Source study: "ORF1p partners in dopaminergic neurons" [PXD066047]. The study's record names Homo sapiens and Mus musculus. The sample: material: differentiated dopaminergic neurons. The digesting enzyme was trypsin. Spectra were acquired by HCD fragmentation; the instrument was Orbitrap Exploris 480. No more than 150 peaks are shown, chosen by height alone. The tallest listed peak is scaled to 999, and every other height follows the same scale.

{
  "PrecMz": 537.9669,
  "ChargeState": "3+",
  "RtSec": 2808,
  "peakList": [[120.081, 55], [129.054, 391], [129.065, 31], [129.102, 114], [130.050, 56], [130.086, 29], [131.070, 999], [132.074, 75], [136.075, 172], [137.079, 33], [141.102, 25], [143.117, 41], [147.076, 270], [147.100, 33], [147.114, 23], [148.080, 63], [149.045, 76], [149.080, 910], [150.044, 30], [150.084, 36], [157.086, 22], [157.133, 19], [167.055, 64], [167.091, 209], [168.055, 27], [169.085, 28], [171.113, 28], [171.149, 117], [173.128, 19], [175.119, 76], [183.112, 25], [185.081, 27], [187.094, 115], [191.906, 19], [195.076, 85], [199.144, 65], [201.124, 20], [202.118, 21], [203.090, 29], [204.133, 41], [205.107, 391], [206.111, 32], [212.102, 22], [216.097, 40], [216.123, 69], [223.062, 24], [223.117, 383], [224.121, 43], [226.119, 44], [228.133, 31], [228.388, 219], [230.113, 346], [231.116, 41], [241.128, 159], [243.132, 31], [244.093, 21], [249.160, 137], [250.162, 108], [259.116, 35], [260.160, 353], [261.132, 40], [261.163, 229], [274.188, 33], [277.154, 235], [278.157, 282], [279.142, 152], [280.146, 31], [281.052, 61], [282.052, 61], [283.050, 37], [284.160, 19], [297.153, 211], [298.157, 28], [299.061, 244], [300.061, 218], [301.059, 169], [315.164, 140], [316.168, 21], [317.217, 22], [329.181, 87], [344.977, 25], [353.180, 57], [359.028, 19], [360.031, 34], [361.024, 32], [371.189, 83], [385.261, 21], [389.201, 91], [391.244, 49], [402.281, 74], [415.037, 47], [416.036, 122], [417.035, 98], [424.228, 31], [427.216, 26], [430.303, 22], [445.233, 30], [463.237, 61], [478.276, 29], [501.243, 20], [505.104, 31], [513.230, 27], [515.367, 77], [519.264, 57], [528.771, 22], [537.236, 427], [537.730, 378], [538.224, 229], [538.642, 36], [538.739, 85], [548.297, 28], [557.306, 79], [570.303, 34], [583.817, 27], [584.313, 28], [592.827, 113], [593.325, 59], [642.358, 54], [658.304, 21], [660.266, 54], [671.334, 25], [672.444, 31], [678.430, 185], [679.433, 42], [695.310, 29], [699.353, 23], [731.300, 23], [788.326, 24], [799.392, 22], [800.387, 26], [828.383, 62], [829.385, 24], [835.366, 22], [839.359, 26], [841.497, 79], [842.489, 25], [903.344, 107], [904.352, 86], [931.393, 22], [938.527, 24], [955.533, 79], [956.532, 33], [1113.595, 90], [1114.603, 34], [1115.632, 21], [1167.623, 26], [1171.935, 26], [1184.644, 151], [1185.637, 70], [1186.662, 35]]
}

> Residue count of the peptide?
Residue count: 14.

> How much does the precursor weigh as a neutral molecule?
That works out to 1610.879 Da: (m/z − 1.00728) × 3.

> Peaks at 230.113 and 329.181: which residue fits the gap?
The peaks are 99.068 apart, matching valine (V) with residue mass 99.068.

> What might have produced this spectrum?
TQVVAGTNYYIKVR
Probability correct: 0.99

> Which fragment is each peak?
230.113: b2 | 678.430: y5 | 136.075: immonium Y | 1184.644: y10 | 592.827: y10^2 | 1113.595: y9 | 329.181: b3 | 557.306: y9^2 | 841.497: y6 | 955.533: y7 | 515.367: y4 | 175.119: y1 | 402.281: y3 | 1185.637: y10 13C | 593.325: y10^2 13C | 642.358: y11^2 | 679.433: y5 13C | 231.116: b2 13C | 1114.603: y9 13C | 137.079: immonium Y 13C | 274.188: y2 | 956.532: y7 13C | 478.276: y7^2 | 548.297: y9-H2O^2 | 584.313: y10-NH3^2 | 583.817: y10-H2O^2 | 1167.623: y10-NH3 | 212.102: b2-H2O | 202.118: a2 | 385.261: y3-NH3

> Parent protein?
Cystatin-A (CSTA, P01040, Homo sapiens), residues 45 to 58.

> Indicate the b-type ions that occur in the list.
b2 and b3.

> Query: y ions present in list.
y1, y2, y3, y4, y5, y6, y7, y9, y10 and y11.